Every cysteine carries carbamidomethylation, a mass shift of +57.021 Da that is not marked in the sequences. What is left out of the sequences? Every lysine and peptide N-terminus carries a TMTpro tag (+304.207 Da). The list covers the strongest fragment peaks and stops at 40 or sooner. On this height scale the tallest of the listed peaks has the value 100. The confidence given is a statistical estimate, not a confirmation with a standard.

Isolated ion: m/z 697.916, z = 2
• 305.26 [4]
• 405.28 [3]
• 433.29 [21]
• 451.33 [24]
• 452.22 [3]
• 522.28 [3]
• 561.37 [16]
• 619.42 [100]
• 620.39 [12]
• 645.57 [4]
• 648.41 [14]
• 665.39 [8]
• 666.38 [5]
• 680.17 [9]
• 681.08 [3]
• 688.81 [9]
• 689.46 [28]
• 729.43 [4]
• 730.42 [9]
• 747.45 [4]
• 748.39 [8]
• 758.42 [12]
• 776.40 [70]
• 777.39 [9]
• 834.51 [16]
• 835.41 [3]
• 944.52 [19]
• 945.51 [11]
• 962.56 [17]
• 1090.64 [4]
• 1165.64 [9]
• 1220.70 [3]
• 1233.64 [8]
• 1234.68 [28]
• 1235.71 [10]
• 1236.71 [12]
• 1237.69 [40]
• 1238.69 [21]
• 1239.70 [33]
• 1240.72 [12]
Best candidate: QQSQPAK - very strong
Formula: C48[13C]14H105N13[15N]4O18 | Calculated mass: 1393.8175 Da | Share of listed intensity explained: 58% | Bond coverage: 6 of 6 | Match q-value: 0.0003 | Organism: Homo sapiens
Identified fragments: {"y1 +K": 451.33, "y2 +A": 522.28, "y3 +P": 619.42, "y4 +Q": 747.45, "y5 +S": 834.51, "y6 +Q": 962.56, "b1 +Q": 433.29, "b2 +Q": 561.37, "b3 +S": 648.41, "b4 +Q": 776.40, "b6 +PA": 944.52, "y4-H2O": 729.43, "y4-NH3": 730.42, "b4-H2O": 758.42, "a1": 405.28, "a4": 748.39, "precursor-H2O^2": 688.81, "y1 iso1": 452.22, "b4 iso1": 777.39, "y5 iso1": 835.41}

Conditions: The sample is from Homo sapiens. Sample details: strain: HEK293; material: streptavidin pulldown of cell lysate; extract: biotinylated proteins (BASU proximity labelling, streptavidin enrichment); mixed conditions: ZIKV sfRNA-BoxB or control RNA motif, Zika virus or mock infection. Digestion: trypsin. Instrument: Q Exactive HF, CID. MS2 resolution: low (0.5 m/z tolerance).